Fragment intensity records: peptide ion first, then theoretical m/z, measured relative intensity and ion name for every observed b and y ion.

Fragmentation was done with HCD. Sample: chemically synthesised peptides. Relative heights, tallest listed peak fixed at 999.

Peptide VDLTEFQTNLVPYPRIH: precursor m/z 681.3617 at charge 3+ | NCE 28
156.077 50 y1
215.103 90 b2
328.187 40 b3
391.719 160 y6 2+
429.234 30 b4
441.253 20 y7 2+
522.315 140 y4
558.277 30 b5
669.370 20 y11 2+
685.378 30 y5
705.345 20 b6
742.904 40 y12 2+
782.431 999 y6
807.425 30 y13 2+
833.404 30 b7
857.949 60 y14 2+
881.499 70 y7
914.491 40 y15 2+
934.452 20 b8
972.005 30 y16 2+
994.583 20 y8
1048.495 50 b9
1108.626 20 y9
1161.579 80 b10
1209.674 20 y10

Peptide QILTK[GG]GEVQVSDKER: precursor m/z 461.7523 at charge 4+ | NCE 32
175.119 160 y1
216.632 50 y3 2+
242.150 80 b2
274.145 30 y4 2+
304.162 80 y2
317.661 150 y5 2+
320.842 20 y8 3+
355.234 20 b3
367.196 110 y6 2+
431.225 210 y7 2+
432.257 320 y3
463.576 90 y11 3+
480.759 400 y8 2+
497.258 130 y12 3+
534.953 20 y13 3+
545.280 130 y9 2+
547.283 260 y4
573.791 919 y10 2+
634.315 999 y5
694.860 110 y11 2+
733.384 689 y6
745.384 90 y12 2+
861.442 240 y7
960.511 70 y8
1089.553 10 y9
1146.575 50 y10

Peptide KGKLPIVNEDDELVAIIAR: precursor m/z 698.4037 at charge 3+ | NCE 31
175.119 90 y1
359.240 180 y3
425.779 180 b8 2+
472.324 300 y4
490.300 150 b9 2+
543.361 949 y5
547.814 120 b10 2+
605.327 370 b11 2+
642.430 999 y6
669.849 669 b12 2+
726.391 340 b13 2+
755.514 460 y7
775.925 140 b14 2+
811.443 160 b15 2+
850.551 270 b8
884.556 160 y8
999.583 220 y9
1114.610 250 y10
1243.653 260 y11

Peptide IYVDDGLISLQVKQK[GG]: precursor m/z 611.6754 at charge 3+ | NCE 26
261.156 130 y1
277.155 539 b2
372.722 50 y5 2+
376.223 40 b3
389.214 90 y2
429.264 50 y6 2+
472.780 80 y7 2+
491.250 50 b4
517.309 320 y3
529.322 60 y8 2+
614.375 40 y10 2+
616.378 400 y4
671.888 50 y11 2+
729.402 280 y12 2+
744.436 360 y5
776.383 250 b7
778.936 999 y13 2+
857.520 150 y6
860.467 480 y14 2+
889.467 70 b8
944.552 529 y7
976.499 40 b9
1057.636 160 y8

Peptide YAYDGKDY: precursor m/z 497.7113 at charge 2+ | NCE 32
182.081 100 y1
235.108 999 b2
297.108 100 y2
380.661 50 y6 2+
398.171 90 b3
416.180 470 y7 2+
425.203 300 y3
482.225 789 y4
513.198 20 b4
597.251 779 y5
760.315 799 y6
813.341 80 b7
831.352 420 y7

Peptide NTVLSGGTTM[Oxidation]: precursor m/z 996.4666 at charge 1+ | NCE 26
166.053 80 y1
216.098 130 b2
267.101 330 y2
315.166 410 b3
368.149 150 y3
425.170 120 y4
428.250 270 b4
482.192 509 y5
515.282 160 b5
569.224 999 y6
572.304 80 b6
629.325 140 b7
682.308 769 y7
730.373 190 b8
781.376 170 y8
831.421 100 b9
882.424 50 y9

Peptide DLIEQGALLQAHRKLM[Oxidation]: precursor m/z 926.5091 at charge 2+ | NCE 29
166.053 74 y1
229.118 629 b2
279.137 37 y2
342.202 481 b3
407.232 148 y3
471.245 259 b4
563.333 333 y4
598.850 37 y10 2+
599.304 148 b5
627.361 259 y11 2+
656.325 111 b6
691.390 481 y12 2+
700.392 333 y5
723.397 37 b13 2+
727.362 370 b7
755.912 629 y13 2+
771.429 407 y6
787.444 592 b14 2+
812.454 333 y14 2+
840.446 259 b8
843.986 999 b15 2+
868.996 407 y15 2+
899.488 555 y7
953.530 111 b9
1012.572 518 y8
1125.656 296 y9
1152.626 74 b11
1196.693 111 y10
1253.715 407 y11
1289.685 74 b12
1381.773 111 y12
1445.786 74 b13
1510.816 74 y13

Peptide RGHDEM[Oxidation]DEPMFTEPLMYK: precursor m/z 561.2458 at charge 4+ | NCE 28
147.113 50 y1
233.611 10 b4 2+
298.133 20 b5 2+
310.176 100 y2
326.180 160 y5 2+
329.459 20 b8 3+
351.189 20 b3
371.650 40 b6 2+
429.164 320 b7 2+
441.217 100 y3
466.216 50 b4
488.196 40 b12 3+
493.685 559 b8 2+
514.760 20 y8 2+
542.212 999 b9 2+
554.301 40 y4
595.258 20 b5
607.732 240 b10 2+
651.353 549 y5
681.266 40 b11 2+
731.790 20 b12 2+
742.294 30 b6
780.396 90 y6
857.321 40 b7
881.444 250 y7
986.363 170 b8
1028.512 120 y8
1214.457 50 b10

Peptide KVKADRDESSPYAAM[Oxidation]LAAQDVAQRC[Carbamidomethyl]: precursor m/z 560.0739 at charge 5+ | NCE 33
179.048 639 y1
228.171 20 b2
267.626 60 y4 2+
317.160 20 y5 2+
335.150 90 y2
372.860 20 b10 3+
405.211 30 b11 3+
459.565 10 b12 3+
463.208 320 y3
483.244 80 b13 3+
506.923 100 b14 3+
515.270 30 b9 2+
534.245 999 y4
555.935 190 b15 3+
558.786 250 b10 2+
593.630 30 b16 3+
607.312 100 b11 2+
617.309 30 b17 3+
633.314 160 y5
688.844 230 b12 2+
724.362 350 b13 2+
748.341 130 y6
759.881 450 b14 2+
833.399 280 b15 2+
876.399 50 y7
889.941 60 b16 2+
925.459 50 b17 2+
942.500 20 b8
947.436 40 y8
960.978 20 b18 2+
1018.473 20 y9
1116.564 20 b10

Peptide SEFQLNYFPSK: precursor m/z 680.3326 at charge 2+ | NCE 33
147.113 90 y1
217.082 460 b2
234.145 150 y2
331.198 999 y3
364.150 100 b3
478.266 280 y4
492.209 40 b4
605.293 30 b5
641.329 90 y5
755.372 210 y6
868.456 310 y7
882.399 10 b7
996.515 80 y8
1143.583 90 y9

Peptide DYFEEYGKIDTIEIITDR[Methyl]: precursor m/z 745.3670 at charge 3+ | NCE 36
189.135 659 y1
259.650 30 y4 2+
279.098 569 b2
304.162 130 y2
405.209 579 y3
426.166 140 b3
518.293 829 y4
555.209 70 b4
631.377 739 y5
665.882 30 y11 2+
684.251 100 b5
694.393 30 y12 2+
760.420 999 y6
775.925 30 y13 2+
840.446 30 y14 2+
847.314 30 b6
873.504 150 y7
904.336 30 b7
904.967 20 y15 2+
974.552 220 y8
1089.579 450 y9
1145.515 60 b9
1202.663 330 y10
1260.542 80 b10